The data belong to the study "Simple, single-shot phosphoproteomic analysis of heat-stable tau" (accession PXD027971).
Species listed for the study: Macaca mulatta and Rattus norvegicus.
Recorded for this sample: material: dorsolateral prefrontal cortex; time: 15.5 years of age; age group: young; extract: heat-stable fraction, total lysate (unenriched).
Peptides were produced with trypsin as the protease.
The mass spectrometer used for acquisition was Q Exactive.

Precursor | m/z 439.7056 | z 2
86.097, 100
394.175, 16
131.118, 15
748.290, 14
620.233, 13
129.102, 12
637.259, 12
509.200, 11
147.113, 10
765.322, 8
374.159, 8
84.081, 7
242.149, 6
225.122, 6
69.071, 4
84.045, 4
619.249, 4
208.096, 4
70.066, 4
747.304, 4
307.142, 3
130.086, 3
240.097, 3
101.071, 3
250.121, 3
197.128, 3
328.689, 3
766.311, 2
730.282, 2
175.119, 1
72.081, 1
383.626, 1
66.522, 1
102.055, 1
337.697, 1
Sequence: IQQDSGCK
Posterior probability: 99%
Modified residues: none
Chemical formula: C34H59N11O14S
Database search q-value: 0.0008
Stretches of unproven order: none
Ions assigned: [(84.045, "imm. Q-NH3"), (84.081, "imm. K-NH3"), (86.097, "imm. L/I"), (101.071, "imm. Q"), (129.102, "y1-H2O"), (130.086, "y1-NH3"), (147.113, "y1"), (225.122, "b2-NH3"), (242.149, "b2"), (250.121, "y2"), (307.142, "y3"), (374.159, "y7-H2O(2+)"), (394.175, "y4"), (509.200, "y5"), (619.249, "y6-H2O"), (620.233, "y6-NH3"), (637.259, "y6"), (747.304, "y7-H2O"), (748.290, "y7-NH3"), (765.322, "y7")]